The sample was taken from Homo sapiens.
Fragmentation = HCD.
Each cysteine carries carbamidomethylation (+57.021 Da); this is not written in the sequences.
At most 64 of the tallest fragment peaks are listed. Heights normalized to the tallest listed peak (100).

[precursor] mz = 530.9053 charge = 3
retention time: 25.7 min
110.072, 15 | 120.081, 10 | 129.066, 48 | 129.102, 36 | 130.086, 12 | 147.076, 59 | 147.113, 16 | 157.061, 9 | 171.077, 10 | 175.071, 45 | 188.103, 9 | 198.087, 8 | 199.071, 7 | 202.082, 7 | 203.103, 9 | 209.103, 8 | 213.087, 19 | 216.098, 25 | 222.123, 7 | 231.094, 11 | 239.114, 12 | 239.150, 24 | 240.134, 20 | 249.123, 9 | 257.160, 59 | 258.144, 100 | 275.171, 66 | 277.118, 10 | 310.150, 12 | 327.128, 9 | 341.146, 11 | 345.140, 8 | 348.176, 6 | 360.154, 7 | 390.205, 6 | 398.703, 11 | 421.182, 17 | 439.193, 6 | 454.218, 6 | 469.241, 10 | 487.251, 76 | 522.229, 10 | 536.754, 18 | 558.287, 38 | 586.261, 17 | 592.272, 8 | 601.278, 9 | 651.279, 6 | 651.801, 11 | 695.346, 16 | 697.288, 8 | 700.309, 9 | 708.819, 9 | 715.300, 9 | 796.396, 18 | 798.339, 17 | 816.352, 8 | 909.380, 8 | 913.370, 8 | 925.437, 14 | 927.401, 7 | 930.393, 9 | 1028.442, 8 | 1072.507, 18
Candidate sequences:
  SSNTEFETHAPDQK, 99%
Modified residues: none | Formula: C66H99N19O27 | Precursor error: -1.1 ppm | Backbone bonds with an ion: 11 of 13 | Protein match: Partitioning defective 6 homolog beta (PARD6B, Q9BYG5) | Residues whose order the peaks leave open: P11-D12
Annotation: 258.144 y2-NH3, 487.251 y4, 275.171 y2, 257.160 y2-H2O, 147.076 a2, 175.071 b2, 558.287 y5, 129.102 y1-H2O, 216.098 int. NT, 213.087 int. PD, 796.396 y7, 536.754 y9++, 1072.507 y9, 421.182 int. HAPD, 695.346 y6, 147.113 y1, 110.072 imm(H), 925.437 y8, 130.086 y1-NH3, 310.150 int. THA, 239.114 int. TH, 651.801 y11++, 341.146 int. PDQ, 398.703 y7++, 469.241 y4-H2O, 277.118 int. EF, 120.081 imm(F), 601.278 y10++, 188.103 int. NT-CO, 249.123 int. EF-CO, 700.309 y12-NH3++, 157.061 b2-H2O, 327.128 int. NTE-H2O, 708.819 y12++, 592.272 y10-H2O++, 198.087 int. NT-H2O, 209.103 int. HA, 345.140 int. NTE, 202.082 int. SN, 439.193 int. ETHA, 348.176 y6++, 454.218 y8-H2O++